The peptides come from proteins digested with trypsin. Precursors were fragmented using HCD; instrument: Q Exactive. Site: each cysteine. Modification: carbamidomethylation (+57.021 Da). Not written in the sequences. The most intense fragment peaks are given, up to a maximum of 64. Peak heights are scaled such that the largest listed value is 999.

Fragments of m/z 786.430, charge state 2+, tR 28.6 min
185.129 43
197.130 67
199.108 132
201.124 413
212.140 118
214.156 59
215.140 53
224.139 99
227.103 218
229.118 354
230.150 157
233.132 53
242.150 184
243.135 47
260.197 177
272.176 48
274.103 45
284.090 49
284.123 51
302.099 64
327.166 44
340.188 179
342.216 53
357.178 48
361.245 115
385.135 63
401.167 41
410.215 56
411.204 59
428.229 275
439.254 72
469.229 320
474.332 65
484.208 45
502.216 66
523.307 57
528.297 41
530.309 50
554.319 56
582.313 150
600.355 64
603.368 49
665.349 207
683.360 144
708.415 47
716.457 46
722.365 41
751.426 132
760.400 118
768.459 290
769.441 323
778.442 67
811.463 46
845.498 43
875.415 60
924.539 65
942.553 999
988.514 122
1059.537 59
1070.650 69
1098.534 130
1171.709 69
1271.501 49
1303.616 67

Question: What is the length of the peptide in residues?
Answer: Length: 14 residues.

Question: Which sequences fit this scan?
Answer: VEGDTKPELELTLK
How sure: near certain, 99%

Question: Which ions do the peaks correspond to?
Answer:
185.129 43 unknown
197.130 67 unknown
199.108 132 unknown
201.124 413 a2
212.140 118 unknown
214.156 59 unknown
215.140 53 unknown
224.139 99 unknown
227.103 218 unknown
229.118 354 b2
230.150 157 unknown
233.132 53 unknown
242.150 184 unknown
243.135 47 unknown
260.197 177 y2
272.176 48 unknown
274.103 45 int GDT
284.090 49 int EGD-H2O
284.123 51 unknown
302.099 64 int EGD
327.166 44 unknown
340.188 179 int PEL
342.216 53 unknown
357.178 48 unknown
361.245 115 y3
385.135 63 unknown
401.167 41 b4
410.215 56 unknown
411.204 59 unknown
428.229 275 unknown
439.254 72 unknown
469.229 320 int PELE
474.332 65 y4
484.208 45 b5-H2O
502.216 66 b5
523.307 57 unknown
528.297 41 unknown
530.309 50 unknown
554.319 56 unknown
582.313 150 int PELEL
600.355 64 unknown
603.368 49 y5
665.349 207 unknown
683.360 144 int PELELT
708.415 47 unknown
716.457 46 y6
722.365 41 unknown
751.426 132 unknown
760.400 118 unknown
768.459 290 unknown
769.441 323 unknown
778.442 67 unknown
811.463 46 unknown
845.498 43 y7
875.415 60 unknown
924.539 65 y8-H2O
942.553 999 y8
988.514 122 unknown
1059.537 59 unknown
1070.650 69 y9
1098.534 130 b10
1171.709 69 y10
1271.501 49 unknown
1303.616 67 unknown
Likely also present: TPADEALDTELNQR, charge 2, m/z 786.88; its peaks: b2 199.108, y4 530.309, y6 760.400, y8 988.514, y11 1303.616